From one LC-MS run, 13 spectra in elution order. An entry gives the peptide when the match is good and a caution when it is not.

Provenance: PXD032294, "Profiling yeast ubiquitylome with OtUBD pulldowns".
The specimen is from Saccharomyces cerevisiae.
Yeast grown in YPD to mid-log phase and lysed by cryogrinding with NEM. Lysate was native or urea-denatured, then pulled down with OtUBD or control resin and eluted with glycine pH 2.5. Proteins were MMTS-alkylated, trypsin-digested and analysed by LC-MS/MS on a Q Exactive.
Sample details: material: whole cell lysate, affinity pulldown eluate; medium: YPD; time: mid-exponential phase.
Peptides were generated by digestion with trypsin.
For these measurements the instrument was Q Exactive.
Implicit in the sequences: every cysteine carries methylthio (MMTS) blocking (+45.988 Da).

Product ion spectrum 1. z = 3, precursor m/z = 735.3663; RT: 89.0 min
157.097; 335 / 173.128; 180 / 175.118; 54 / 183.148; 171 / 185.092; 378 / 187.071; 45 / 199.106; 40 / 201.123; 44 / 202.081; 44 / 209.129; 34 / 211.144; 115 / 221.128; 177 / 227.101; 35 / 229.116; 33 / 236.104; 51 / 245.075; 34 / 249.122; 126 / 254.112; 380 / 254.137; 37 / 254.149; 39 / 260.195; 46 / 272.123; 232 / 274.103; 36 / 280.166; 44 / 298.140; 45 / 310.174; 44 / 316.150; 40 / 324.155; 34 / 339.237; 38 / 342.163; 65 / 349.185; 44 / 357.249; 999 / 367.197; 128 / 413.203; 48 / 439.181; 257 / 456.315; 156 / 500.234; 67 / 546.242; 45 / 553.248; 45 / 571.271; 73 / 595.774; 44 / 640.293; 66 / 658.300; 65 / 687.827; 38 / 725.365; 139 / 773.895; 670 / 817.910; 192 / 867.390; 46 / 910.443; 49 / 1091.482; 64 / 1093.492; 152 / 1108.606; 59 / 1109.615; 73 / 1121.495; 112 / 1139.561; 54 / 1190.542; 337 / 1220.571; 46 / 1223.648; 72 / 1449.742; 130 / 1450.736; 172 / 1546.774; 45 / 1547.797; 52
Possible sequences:
#1 SPSIDASPPEN[Deamidated]NSSHNIVPIK (high, 90%)
Fragment ions: 357.25: y3; 773.90: y14^2+; 254.11: b3-H2O; 185.09: b2; 157.10: a2; 439.18: internal-PPEN[Deamidated]; 272.12: b3; 173.13: internal-SI-CO; 1450.74: y13 M+1; 183.15: internal-PI-CO; 456.32: y4; 725.37: y13^2+; 1449.74: y13; 367.20: b4-H2O; 211.14: internal-PI; 571.27: b6; 1109.62: y10 M+1; 1223.65: y11; 500.23: b5; 640.29: b7-H2O; 658.30: b7; 1108.61: y10; 910.44: y17^2+; 413.20: internal-PSID; 260.20: y2; 187.07: internal-DA; 1546.77: y14; 298.14: internal-SID-H2O; 201.12: internal-SI; 202.08: internal-NS; 199.11: internal-PE-CO; 316.15: internal-SID; 339.24: y3-H2O; 274.10: internal-DAS; 227.10: internal-PE; 245.08: internal-EN[Deamidated]; 324.16: internal-PPE; 229.12: internal-ID

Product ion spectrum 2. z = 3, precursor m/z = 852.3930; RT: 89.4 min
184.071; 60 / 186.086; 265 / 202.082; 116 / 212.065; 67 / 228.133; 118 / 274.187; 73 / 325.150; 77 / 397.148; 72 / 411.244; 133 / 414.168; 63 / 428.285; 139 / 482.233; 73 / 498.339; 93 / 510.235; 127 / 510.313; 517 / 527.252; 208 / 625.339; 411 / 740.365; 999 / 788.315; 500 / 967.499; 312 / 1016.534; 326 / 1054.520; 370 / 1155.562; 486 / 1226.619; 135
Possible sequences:
#1 NANNLNLDTDDEATSNIN[Deamidated]DVHVR (very high, 98%)
Fragment ions: 740.37: y6; 510.31: y4; 1155.56: y10; 625.34: y5; 1054.52: y9; 967.50: y8; 186.09: b2; 527.25: b5; 1226.62: y11; 411.24: y3; 510.24: b5-NH3; 228.13: internal-NL; 202.08: internal-SN; 274.19: y2; 397.15: b4-NH3; 414.17: b4; 184.07: internal-SN-H2O

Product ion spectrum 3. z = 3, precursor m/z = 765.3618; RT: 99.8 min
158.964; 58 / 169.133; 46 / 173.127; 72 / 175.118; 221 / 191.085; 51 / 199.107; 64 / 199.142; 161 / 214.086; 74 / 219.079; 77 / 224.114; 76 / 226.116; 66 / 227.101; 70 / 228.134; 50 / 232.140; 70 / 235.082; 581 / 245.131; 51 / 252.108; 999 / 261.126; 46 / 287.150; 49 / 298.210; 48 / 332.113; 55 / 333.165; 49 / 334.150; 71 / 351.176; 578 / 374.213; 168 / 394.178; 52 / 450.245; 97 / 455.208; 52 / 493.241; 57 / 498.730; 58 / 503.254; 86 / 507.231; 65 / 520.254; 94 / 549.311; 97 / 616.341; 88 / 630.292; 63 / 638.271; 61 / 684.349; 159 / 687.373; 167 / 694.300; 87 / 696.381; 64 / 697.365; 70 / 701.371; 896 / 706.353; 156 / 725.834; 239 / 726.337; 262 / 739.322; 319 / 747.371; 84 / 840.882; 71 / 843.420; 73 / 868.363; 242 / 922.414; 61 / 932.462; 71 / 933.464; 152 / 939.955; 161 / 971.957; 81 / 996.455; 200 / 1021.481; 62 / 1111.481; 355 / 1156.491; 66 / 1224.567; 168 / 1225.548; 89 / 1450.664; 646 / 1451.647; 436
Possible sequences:
#1 NHVVVFM[Oxidation]PEIDKETMGGSMR selected as M+1 (very high, 99%)
Fragment ions: 252.11: b2; 1450.66: y13; 235.08: b2-NH3; 351.18: b3; 1111.48: y10; 739.32: y7; 726.34: y13^2+ M+1; 868.36: y8; 725.83: y13^2+; 175.12: y1; 996.46: y9; 1224.57: y11; 939.96: y17-CH4SO^2+; 199.14: internal-VV; 450.25: b4; 549.31: b5; 971.96: y17^2+; 219.08: internal-SM; 224.11: a2; 843.42: b7; 334.15: b3-NH3; 227.10: internal-PE; 507.23: y5; 696.38: b6; 199.11: internal-PE-CO; 1021.48: y18^2+; 922.41: y16^2+; 638.27: y6; 498.73: y9^2+; 394.18: internal-VFM[Oxidation]; 191.09: internal-SM-CO; 333.17: b3-H2O; 298.21: internal-VVV

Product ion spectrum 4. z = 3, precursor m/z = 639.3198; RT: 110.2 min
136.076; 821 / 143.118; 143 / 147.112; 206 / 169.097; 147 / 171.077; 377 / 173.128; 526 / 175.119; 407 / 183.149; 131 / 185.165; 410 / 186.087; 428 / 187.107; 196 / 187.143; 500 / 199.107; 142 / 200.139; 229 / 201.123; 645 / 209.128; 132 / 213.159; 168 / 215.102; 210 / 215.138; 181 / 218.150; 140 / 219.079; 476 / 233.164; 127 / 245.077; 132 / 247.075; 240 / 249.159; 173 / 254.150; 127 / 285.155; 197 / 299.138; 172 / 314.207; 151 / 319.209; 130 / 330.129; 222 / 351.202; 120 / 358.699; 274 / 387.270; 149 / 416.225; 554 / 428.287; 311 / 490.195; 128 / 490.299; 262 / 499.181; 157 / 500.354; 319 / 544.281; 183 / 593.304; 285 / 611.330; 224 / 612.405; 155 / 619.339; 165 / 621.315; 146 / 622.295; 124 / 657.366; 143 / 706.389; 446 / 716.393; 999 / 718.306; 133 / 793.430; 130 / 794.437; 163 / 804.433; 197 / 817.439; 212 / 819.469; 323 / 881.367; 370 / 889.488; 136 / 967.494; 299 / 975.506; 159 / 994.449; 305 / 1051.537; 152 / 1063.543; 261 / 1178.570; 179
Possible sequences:
#1 SLIYGYDQSATPELTTR selected as M+1 (very high, 99%)
Fragment ions: 716.39: y6; 136.08: immonium Y; 201.12: b2; 173.13: a2; 175.12: y1; 358.70: y6^2+; 490.30: y4; 817.44: y7; 619.34: y5; 975.51: y9; 499.18: internal-YGYD; 314.21: b3

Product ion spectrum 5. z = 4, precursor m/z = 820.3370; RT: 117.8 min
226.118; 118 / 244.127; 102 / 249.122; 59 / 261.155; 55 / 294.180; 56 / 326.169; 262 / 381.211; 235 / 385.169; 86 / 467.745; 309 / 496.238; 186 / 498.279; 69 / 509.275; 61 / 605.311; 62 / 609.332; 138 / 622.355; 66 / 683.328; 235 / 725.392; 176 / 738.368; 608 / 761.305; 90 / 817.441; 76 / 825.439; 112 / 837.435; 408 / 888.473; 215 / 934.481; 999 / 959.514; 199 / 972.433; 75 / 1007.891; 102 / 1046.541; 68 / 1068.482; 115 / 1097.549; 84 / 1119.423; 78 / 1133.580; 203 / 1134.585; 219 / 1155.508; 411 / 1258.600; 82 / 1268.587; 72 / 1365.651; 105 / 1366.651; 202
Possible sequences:
#1 DKWSEDENDTEEQHSNSCYPVEIDSFK selected as M+1 (high, 85%)
#2 other (very low, 15%)
Fragment ions: 934.48: y8; 738.37: y6; 837.44: y7; 467.75: y8^2+; 326.17: internal-PVE; 381.21: y3; 496.24: y4; 609.33: y5; 226.12: b2-H2O; 1007.89: b17-NH3^2+; 244.13: b2; 761.31: b6; 1097.55: y9; 1119.42: b9; 294.18: y2

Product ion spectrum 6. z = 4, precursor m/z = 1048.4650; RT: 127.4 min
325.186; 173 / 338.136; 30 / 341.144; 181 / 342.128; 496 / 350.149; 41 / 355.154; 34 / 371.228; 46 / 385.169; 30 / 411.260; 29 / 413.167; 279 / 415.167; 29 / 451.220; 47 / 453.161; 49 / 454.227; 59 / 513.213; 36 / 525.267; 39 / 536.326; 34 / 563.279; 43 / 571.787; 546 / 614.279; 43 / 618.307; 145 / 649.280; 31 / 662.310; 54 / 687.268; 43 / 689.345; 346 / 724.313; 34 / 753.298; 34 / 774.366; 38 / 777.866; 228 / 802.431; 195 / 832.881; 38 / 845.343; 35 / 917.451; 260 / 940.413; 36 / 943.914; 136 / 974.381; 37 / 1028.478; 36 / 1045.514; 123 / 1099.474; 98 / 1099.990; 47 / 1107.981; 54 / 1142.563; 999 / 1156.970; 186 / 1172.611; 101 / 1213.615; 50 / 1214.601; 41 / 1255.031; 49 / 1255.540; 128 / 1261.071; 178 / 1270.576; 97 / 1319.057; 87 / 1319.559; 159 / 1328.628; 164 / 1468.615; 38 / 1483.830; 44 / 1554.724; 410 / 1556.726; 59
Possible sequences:
#1 VEVTS[Phospho]EDEKELESAAYDHAEPVQPEDAPQDIANDELK (low, 45%)
#2 VEVTSEDEKELES[Phospho]AAYDHAEPVQPEDAPQDIANDELK (very low, 30%)
#3 VEVT[Phospho]SEDEKELESAAYDHAEPVQPEDAPQDIANDELK (very low, 10%)
#4 other (very low, 15%)
Localization is not certain.
Fragment ions (first sequence): 1142.56: y10; 571.79: y10^2+; 342.13: internal-PED; 1554.72: y14; 689.35: y6; 413.17: internal-PEDA; 917.45: y8; 777.87: y14^2+; 802.43: y7; 1156.97: b20^2+; 341.14: internal-PQD; 325.19: internal-PVQ; 1328.63: y12; 1319.56: b23^2+ M+1; 618.31: y5; 1255.54: b22^2+ M+1; 1045.51: y9; 1319.06: b23^2+; 454.23: internal-EPVQ; 1107.98: b20-H3PO4^2+; 1255.03: b22^2+; 371.23: y3-H2O; 563.28: y10-NH3^2+; 525.27: internal-PQDIA; 1468.62: b12; 832.88: y15-H2O^2+; 1028.48: y9-NH3

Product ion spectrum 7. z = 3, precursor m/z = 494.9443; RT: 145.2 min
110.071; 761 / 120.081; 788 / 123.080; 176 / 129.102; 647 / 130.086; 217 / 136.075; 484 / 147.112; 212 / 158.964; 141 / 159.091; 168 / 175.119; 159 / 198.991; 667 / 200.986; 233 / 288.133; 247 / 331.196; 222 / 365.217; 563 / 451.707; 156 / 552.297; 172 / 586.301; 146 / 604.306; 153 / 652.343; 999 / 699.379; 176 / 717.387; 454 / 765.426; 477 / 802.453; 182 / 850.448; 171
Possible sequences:
#1 KNPYTLITWFAK selected as M+1 (high, 90%)
Fragment ions: 652.34: y5; 120.08: immonium F; 129.10: y1-H2O; 365.22: y3; 136.08: immonium Y; 765.43: y6; 717.39: b6; 288.13: internal-TW; 130.09: y1-NH3; 147.11: y1; 699.38: b6-H2O; 159.09: immonium W; 604.31: b5; 586.30: b5-H2O

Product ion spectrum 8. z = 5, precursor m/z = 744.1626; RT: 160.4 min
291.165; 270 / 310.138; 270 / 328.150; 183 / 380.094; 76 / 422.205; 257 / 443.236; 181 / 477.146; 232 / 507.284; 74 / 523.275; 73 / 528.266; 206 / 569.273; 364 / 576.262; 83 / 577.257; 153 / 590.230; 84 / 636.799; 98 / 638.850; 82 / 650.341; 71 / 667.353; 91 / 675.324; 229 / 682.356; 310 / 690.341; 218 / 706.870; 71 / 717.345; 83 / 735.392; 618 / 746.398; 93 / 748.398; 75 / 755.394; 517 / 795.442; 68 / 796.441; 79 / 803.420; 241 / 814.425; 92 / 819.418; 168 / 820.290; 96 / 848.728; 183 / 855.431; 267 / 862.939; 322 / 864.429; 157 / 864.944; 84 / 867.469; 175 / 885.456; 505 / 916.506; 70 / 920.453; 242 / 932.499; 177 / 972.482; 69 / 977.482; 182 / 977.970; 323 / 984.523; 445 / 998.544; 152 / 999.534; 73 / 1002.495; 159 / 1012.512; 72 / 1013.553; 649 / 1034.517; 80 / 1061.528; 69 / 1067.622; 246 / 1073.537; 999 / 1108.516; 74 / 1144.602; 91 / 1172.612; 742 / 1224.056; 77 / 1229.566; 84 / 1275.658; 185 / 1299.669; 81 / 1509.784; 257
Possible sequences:
#1 TSPLVHGYFAVPTECLNDSGAPHTLEHLIFMGSK selected as M+2 (high, 95%)
Fragment ions: 1073.54: b10; 1172.61: b11; 755.39: y13^2+; 569.27: y5; 862.94: y16^2+; 682.36: y6; 291.17: y3; 310.14: internal-PTE-H2O; 855.43: b8; 422.21: y4; 1509.78: y13; 920.45: y17^2+; 477.15: internal-PTEC; 528.27: b10-H2O^2+; 1275.66: y11; 328.15: internal-PTE; 977.48: y18^2+; 932.50: y8; 819.42: y15^2+; 1002.50: b9; 746.40: y13-H2O^2+; 667.35: internal-PLVHGY; 1144.60: a11; 590.23: internal-PTECL; 796.44: y7 M+1; 380.09: internal-TEC; 1108.52: y20^2+; 706.87: y12^2+; 795.44: y7

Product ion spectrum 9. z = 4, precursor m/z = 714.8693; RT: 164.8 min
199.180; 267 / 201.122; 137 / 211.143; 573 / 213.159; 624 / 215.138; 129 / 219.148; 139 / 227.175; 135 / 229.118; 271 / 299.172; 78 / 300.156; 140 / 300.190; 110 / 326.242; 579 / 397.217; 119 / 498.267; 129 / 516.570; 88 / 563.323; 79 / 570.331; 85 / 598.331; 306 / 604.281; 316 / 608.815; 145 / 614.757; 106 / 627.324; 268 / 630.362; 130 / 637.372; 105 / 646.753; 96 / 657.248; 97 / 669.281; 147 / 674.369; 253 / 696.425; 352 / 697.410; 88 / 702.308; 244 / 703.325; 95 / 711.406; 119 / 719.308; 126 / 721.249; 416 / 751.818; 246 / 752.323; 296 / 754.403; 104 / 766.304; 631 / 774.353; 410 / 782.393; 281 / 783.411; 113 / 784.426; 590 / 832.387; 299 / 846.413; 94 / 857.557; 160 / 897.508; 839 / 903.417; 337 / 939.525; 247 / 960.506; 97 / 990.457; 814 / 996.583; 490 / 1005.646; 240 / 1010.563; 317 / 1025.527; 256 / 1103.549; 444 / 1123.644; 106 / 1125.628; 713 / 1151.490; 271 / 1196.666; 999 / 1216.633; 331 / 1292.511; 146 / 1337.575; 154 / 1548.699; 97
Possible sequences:
#1 SVLLSHFLVEAIPIWTFHPMCEKL (high, 90%)
Fragment ions: 1196.67: b11; 897.51: b8; 1125.63: b10; 784.43: b7; 326.24: internal-VLL; 996.58: b9; 774.35: y12^2+; 782.39: internal-PIWTFH; 1151.49: y9; 1337.58: y10; 669.28: y5; 300.16: internal-VEA; 498.27: internal-PIWT; 300.19: b3; 637.37: b6; 516.57: y12^3+; 563.32: b10^2+

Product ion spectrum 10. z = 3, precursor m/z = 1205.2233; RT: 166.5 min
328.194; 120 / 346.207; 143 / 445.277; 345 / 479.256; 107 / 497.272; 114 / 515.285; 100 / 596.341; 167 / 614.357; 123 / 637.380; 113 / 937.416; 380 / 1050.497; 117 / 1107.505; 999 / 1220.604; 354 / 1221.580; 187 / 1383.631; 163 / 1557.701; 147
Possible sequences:
#1 ATGATLVSSMSNLEGEETFESSYLGLCDEVVQAK selected as M+2 (high, 90%)
Fragment ions: 1107.51: y10; 937.42: y8; 1220.60: y11; 445.28: y4; 596.34: b7-H2O; 1557.70: y14; 346.21: y3; 614.36: b7; 328.19: y6-H2O^2+; 1050.50: y9; 497.27: b6-H2O; 515.29: b6

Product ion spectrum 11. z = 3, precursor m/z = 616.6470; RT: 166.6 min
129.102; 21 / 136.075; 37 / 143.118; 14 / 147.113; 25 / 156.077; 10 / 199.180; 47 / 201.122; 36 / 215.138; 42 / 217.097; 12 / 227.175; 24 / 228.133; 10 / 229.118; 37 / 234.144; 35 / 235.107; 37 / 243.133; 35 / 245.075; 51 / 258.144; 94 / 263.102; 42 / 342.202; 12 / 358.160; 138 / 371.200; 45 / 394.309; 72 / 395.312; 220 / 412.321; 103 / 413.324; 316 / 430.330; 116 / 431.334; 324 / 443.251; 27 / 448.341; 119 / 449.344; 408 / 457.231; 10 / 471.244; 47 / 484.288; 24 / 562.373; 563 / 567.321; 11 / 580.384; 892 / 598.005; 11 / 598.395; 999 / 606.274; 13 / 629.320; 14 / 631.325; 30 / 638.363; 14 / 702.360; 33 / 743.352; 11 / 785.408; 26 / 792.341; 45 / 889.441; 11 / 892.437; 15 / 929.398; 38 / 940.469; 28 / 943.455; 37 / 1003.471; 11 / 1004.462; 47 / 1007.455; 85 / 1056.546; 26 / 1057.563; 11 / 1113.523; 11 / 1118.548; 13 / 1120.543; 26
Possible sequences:
#1 SGIIEDLIDW[Trp->Kynurenin]AM[Oxidation]LHSK (low, 40%)
#2 other (low, 60%)
Fragment ions: 258.14: b3; 1007.46: y8; 371.20: y3; 943.46: y8-CH4SO; 234.14: y2; 702.36: y6; 631.33: y5; 1120.54: y9; 1056.55: y9-CH4SO; 147.11: y1; 484.29: y4; 129.10: y1-H2O; 892.44: y7; 638.36: y6-CH4SO; 567.32: y5-CH4SO

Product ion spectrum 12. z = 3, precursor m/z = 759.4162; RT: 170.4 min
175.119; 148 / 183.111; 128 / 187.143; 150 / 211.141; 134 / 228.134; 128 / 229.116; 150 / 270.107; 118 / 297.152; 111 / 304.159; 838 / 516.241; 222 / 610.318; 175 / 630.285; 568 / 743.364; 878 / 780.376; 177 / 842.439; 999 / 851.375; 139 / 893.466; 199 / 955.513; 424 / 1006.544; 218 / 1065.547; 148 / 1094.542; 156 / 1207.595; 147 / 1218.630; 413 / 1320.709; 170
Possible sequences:
#1 IDDSVLHLISNLLVLNPDER selected as M+1 (very high, 99%)
Fragment ions: 842.44: y7; 743.36: y6; 304.16: y2; 630.29: y5; 955.51: y8; 516.24: y4; 1006.54: b9; 893.47: b8; 780.38: b7; 1320.71: b12; 229.12: b2; 175.12: y1; 228.13: internal-NL

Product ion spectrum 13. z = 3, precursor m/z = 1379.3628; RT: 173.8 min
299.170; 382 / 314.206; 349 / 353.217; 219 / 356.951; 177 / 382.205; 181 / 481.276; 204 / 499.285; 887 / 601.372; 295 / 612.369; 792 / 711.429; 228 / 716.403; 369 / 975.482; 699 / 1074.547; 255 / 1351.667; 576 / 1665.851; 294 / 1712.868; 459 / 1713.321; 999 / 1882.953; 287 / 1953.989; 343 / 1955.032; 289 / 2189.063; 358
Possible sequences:
#1 VAQSLIVPTN[Deamidated]TGNMYTASVYAAFASLLNYVGSDDLQGKR (low, 40%)
#2 VAQSLIVPTNTGN[Deamidated]MYTASVYAAFASLLNYVGSDDLQGKR (low, 40%)
#3 VAQSLIVPTNTGNMYTASVYAAFASLLNYVGSDDLQGKR selected as M+1 (very low, 10%)
The 1 Da shift has two readings: isotope or deamidation.
Fragment ions (first sequence): 1713.32: y32^2+; 499.29: b5; 612.37: b6; 975.48: y9; 1351.67: y12; 299.17: b3; 716.40: y6; 314.21: internal-SLI; 1953.99: y18; 601.37: y5; 1882.95: y17; 1074.55: y10; 711.43: b7; 481.28: b5-H2O